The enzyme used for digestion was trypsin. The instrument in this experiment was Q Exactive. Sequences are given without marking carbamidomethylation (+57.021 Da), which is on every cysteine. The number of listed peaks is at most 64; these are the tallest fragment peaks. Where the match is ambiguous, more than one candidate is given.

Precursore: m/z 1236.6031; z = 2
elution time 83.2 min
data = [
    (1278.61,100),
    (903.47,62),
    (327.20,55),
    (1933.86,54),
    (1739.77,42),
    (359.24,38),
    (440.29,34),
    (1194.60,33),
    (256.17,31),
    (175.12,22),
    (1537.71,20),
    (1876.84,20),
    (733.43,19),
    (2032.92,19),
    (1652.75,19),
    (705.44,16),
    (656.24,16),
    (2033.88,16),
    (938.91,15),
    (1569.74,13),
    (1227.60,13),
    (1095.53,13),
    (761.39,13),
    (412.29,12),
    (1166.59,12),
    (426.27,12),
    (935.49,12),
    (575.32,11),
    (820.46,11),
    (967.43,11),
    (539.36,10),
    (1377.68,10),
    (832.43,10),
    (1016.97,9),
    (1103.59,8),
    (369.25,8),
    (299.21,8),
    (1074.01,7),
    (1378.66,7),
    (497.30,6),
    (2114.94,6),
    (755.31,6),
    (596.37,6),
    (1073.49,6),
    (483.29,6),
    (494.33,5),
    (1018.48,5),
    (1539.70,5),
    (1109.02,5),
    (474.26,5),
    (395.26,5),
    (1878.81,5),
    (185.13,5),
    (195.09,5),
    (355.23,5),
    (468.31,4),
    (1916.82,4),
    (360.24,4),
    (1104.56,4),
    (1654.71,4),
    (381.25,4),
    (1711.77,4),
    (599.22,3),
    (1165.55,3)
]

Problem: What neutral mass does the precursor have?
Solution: By the relation M = (m/z − 1.00728) × 2, M is 2471.192 Da.

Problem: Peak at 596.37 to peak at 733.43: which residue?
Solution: Subtraction gives 137.06, which matches the residue mass of histidine (H) (137.06).

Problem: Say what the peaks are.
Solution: y1 (175.12), y3 (359.24), y4 (474.26), y5 (575.32), y6 (761.39), y7 (832.43), y8 (903.47), y9 (1018.48), y11 (1278.61), y12 (1377.68), y13 (1537.71), y14 (1652.75), y15 (1739.77), y16 (1876.84), y16^2 (938.91), y17 (1933.86), y17^2 (967.43), y18 (2032.92), y18^2 (1016.97), y19^2 (1073.49), y20^2 (1109.02), y21^2 (1165.55), b3 (256.17), b4 (327.20), b5 (440.29), b6 (539.36), b7 (596.37), b8 (733.43), b9 (820.46), b10 (935.49), b11 (1095.53), b12 (1194.60), b15 (1569.74), y17-NH3 (1916.82), a4 (299.21), a5 (412.29), a8 (705.44), a12 (1166.59), prec-H2O^2 (1227.60), int(AL) (185.13), int(GH) (195.09), int(ALAL) (369.25)

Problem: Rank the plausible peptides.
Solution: AALALVGHSDCVPYDAAWTDALR
Conf.: almost certain